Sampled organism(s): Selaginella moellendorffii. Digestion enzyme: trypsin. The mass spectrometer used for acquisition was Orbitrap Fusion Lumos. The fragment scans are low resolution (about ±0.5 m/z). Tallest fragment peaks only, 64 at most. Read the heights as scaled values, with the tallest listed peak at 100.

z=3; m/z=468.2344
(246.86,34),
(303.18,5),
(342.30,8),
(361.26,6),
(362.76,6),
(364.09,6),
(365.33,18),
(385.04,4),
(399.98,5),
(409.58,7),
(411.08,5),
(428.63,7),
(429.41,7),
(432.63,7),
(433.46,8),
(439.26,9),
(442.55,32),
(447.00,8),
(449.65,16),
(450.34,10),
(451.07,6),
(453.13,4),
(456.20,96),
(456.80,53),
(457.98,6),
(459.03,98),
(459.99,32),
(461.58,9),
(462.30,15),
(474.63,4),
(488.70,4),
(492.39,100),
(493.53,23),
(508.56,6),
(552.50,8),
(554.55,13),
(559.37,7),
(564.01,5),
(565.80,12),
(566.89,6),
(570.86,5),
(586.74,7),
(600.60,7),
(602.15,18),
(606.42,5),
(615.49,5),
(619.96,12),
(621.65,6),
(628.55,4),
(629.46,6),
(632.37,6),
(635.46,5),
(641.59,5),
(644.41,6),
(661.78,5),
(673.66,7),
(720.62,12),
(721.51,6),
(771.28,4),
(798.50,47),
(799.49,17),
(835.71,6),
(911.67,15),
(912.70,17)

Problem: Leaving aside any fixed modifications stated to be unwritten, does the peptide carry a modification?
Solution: No reportable modification.

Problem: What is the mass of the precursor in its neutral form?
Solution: Evaluating 3 × (m/z − 1.00728) gives 1401.681 Da.

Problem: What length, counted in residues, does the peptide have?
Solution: Number of residues: 11.

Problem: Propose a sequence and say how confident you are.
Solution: KDFYEDIPTFK - probable

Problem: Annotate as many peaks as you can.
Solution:
  246.86 y4^2
  342.30 b5^2
  399.98 b6^2
  456.20 b7^2
  492.39 y4
  493.53 y4 iso1
  554.55 b4
  619.96 b10-H2O^2
  720.62 y6
  721.51 y6 iso1
  798.50 b6
  799.49 b6 iso1
  911.67 b7